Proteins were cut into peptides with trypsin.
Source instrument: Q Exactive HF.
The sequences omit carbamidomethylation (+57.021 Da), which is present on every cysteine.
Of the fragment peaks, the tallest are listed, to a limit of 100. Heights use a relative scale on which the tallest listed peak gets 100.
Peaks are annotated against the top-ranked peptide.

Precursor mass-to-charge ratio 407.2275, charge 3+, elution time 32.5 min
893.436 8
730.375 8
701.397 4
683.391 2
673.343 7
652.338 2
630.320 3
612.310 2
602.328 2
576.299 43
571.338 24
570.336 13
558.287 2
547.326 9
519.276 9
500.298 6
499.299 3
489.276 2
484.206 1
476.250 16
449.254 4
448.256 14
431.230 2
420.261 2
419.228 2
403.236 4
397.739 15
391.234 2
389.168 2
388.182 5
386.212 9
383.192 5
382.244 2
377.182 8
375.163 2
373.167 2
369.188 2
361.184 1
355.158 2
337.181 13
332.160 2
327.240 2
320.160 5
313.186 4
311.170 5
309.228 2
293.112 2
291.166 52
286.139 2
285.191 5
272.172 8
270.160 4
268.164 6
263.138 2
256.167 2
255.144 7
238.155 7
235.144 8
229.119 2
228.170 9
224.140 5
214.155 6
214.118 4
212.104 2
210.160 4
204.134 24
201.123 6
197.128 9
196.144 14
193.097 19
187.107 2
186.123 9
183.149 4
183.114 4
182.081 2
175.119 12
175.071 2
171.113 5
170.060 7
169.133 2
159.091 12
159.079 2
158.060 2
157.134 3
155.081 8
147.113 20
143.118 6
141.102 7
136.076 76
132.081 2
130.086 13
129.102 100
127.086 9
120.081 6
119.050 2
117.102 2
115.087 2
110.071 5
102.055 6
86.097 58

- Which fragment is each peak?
  147.113 = y1 +K, 204.134 = y2 +G, 291.166 = y3 +S, 519.276 = y5 +LD, 576.299 = y6 +G, 673.343 = y7 +P, 337.181 = y7 2+, 730.375 = y8 +G, 893.436 = y9 +Y, 228.170 = b2 +VK, 327.240 = b3 +V, 547.326 = b5 +YG, 701.397 = b7 +PG, 129.102 = y1-H2O, 130.086 = y1-NH3, 186.123 = y2-H2O, 187.107 = y2-NH3, 388.182 = y4-H2O, 389.168 = y4-NH3, 558.287 = y6-H2O, 210.160 = b2-H2O, 309.228 = b3-H2O, 683.391 = b7-H2O, 127.086 = internal GP-CO, 143.118 = internal GL-CO, 155.081 = internal GP, 171.113 = internal GL, 201.123 = internal LD-CO, 212.104 = internal GPG, 229.119 = internal LD, 235.144 = internal VY-CO, 263.138 = internal VY, 268.164 = internal PGL, 286.139 = internal GLD, 320.160 = internal VYG, 375.163 = internal YGPG, 383.192 = internal PGLD, 391.234 = internal KVY, 448.256 = internal KVYG, 86.097 = Imm-L/I, 136.076 = Imm-Y

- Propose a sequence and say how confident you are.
  - VKVYGPGLDSGK (high, 99%)